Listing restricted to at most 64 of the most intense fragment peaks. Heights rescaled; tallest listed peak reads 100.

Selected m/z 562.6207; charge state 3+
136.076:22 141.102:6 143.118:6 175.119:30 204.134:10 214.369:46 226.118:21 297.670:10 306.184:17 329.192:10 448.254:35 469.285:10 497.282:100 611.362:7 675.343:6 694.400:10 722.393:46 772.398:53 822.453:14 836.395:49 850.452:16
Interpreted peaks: 204.134 y2+ | 448.254 y4+ | 836.395 y8+ | 329.192 b3+ | 497.282 b5+ | 297.670 b6++ | 722.393 b7+ | 850.452 b8+ | 675.343 y7-CH4SO+ | 772.398 y8-CH4SO+ | 469.285 a5+ | 694.400 a7+ | 822.453 a8+ | 226.118 int PQ
Potential peptides:
#1 TARPAPQQPSGM(ox)PFGK (strong)
Modifications: oxidation on M12 | Molecular formula: C73H116N22O22S | Monoisotopic mass: 1684.8355 Da | Error: +2.8 ppm | Share of listed intensity explained: 74% | Backbone bonds with an ion: 7 of 15 | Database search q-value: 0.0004 | Residues the ladder does not order: T1-R3, P4-A5, P9-M12, P13-F14, G15-K16

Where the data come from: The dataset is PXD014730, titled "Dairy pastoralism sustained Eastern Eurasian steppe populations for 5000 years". Recorded for this sample: organism: Homo sapiens (ancient); material: dental calculus; extract: demineralized, SP3 protein extraction. Protein cleavage by trypsin. Acquisition instrument: Q Exactive.